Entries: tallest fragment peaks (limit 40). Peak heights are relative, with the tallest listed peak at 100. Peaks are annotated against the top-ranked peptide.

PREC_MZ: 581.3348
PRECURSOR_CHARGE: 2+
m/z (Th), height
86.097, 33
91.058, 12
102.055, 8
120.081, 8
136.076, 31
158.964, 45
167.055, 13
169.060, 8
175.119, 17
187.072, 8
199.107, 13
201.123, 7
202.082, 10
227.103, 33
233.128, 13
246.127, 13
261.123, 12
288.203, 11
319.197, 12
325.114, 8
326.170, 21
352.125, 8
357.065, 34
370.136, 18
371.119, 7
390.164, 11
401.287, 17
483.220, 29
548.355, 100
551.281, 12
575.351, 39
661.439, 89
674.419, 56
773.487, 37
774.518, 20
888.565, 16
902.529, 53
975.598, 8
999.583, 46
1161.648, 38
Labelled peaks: 548.355 = y4, 661.439 = y5, 1161.648 = p, 86.097 = L/I immonium, 483.220 = b5-H2O, 774.518 = y6, 370.136 = b4-H2O, 175.119 = y1, 401.287 = y3, 888.565 = y7, 288.203 = y2, 202.082 = internal-SN, 120.081 = F immonium, 187.072 = b2, 169.060 = b2-H2O, 102.055 = a1, 975.598 = y8, 371.119 = b4-NH3
Likeliest peptide: EGSNLIFLIR
Chance of being right: 0.99
Modified residues: none; Chemical formula: C53H88N14O15; Precursor mass error: -0.3 ppm; Matched intensity: 46%; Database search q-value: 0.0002; Taxon: Candidatus Nitrosocaldus; Observed mass: 1160.655 Da; Order taken from the database: E1-G2

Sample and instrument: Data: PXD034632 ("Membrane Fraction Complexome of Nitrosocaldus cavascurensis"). The origin of the sample is Candidatus Nitrosocaldus cavascurensis. Sample details: material: cell membrane fraction; medium: freshwater medium with 1 mM ammonium chloride and 1 mM pyruvate; setting: bioreactor batch culture at 68 °C, pH 7.0; extract: n-dodecyl-beta-D-maltoside solubilized membrane proteins, blue-native PAGE gel bands. Protein cleavage by trypsin. The instrument was Q Exactive HF. The peak lists were processed by MaxQuant, which moves fragments of known charge to their 1+ m/z.